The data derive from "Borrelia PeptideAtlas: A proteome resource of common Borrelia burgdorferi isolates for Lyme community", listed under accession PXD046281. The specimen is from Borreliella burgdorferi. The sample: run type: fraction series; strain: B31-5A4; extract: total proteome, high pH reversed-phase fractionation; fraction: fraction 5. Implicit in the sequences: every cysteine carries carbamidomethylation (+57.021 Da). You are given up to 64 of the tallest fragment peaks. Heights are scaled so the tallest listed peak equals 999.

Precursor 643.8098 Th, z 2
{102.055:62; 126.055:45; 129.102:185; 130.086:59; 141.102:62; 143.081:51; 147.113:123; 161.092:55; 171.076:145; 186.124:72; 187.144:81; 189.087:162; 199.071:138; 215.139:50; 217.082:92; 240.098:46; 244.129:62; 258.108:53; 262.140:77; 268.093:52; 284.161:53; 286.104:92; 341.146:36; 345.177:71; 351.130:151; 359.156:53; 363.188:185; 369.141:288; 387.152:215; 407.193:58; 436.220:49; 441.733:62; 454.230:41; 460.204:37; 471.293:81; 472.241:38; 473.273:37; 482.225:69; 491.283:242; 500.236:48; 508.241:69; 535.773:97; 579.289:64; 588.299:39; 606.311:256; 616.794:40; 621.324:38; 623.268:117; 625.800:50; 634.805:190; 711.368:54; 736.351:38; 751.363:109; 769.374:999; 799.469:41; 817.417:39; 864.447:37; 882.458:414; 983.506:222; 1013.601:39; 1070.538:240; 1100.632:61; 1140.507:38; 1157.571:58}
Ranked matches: {"[+42.0106]-GAYAIYKSEN[+0.9840]K": 0.90}
PTMs: acetylation on the N-terminus and deamidation on N10
Chemical formula: C58H87N13O20
Calculated mass: 1285.6190 Da
Mass error: -10.9 ppm
Explained intensity: 47%
Bonds covered: 6 of 10
Observed mass: 1285.605 Da
Marked peaks:
y1	147.113
y2	262.140
y5	606.311
y6	769.374
y7	882.458
y7^2	441.733
b2	171.076
y1-18	129.102
y1-17	130.086
y2-18	244.129
y4-18	460.204
y5-18	588.299
y6-18	751.363
y7-18	864.447
a2	143.081
internal SE-28	189.087
internal SE-18	199.071
internal SE	217.082
internal KSE	345.177
internal YKSE	508.241
imm. E	102.055